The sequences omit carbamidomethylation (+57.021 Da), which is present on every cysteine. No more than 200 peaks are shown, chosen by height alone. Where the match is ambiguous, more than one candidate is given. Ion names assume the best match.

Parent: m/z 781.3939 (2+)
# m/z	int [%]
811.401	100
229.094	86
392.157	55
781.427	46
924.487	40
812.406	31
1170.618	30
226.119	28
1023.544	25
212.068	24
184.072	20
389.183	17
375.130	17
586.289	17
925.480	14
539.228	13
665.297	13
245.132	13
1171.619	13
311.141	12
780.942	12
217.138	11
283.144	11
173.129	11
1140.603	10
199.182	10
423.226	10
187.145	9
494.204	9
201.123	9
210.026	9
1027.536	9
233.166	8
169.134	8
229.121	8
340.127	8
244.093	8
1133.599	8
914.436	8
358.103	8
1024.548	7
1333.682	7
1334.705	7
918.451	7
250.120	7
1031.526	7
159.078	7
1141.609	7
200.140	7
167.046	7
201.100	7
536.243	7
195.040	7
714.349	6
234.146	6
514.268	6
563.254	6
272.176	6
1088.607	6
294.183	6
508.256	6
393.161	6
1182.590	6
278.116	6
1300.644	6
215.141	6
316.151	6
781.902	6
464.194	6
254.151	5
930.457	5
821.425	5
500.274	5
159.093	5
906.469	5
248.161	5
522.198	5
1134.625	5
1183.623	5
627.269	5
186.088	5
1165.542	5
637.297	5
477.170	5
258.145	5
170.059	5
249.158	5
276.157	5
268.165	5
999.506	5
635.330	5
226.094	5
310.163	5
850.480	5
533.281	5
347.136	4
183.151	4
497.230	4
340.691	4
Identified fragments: 276.16 y2+ +EK, 423.23 y3+ +F, 586.29 y4+ +Y, 714.35 y5+ +Q, 811.40 y6+ +P, 924.49 y7+ +L, 1023.54 y8+ +V, 1170.62 y9+ +F, 1333.68 y10+ +Y, 229.09 b2+ +NN, 392.16 b3+ +Y, 539.23 b4+ +F, 258.15 y2-H2O+, 906.47 y7-H2O+, 212.07 b2-NH3+, 375.13 b3-NH3+, 522.20 b4-NH3+, 201.10 a2+, 226.12 internal PQ, 250.12 internal NY-CO, 278.12 internal NY, 283.14 internal YF-CO, 311.14 internal YF, 389.18 internal PQY, 665.30 internal PQYFE, 393.16 b3+ isotope, 812.41 y6+ isotope, 1024.55 y8+ isotope, 1171.62 y9+ isotope
Best hit: NNYFVLPQYFEK
Probability correct: 0.99
Alternative assignments: none
PTMs: none; Elemental formula: C76H104N16O20; Theoretical neutral mass: 1560.7613 Da; Share of listed intensity explained: 54%; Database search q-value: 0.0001; Precursor neutral mass: 1560.773 Da; Order not shown by the fragments: E11-K12

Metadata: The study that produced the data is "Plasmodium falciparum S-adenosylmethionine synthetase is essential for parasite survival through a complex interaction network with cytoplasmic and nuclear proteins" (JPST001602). Experimental condition: organism: Plasmodium falciparum; strain: NF54; extract: streptavidin pull-down of biotinylated proteins; method: nanoLC-MS/MS Orbitrap Exploris 480 DDA positive mode. The peptides result from digestion with trypsin. Fragment ions were generated by HCD.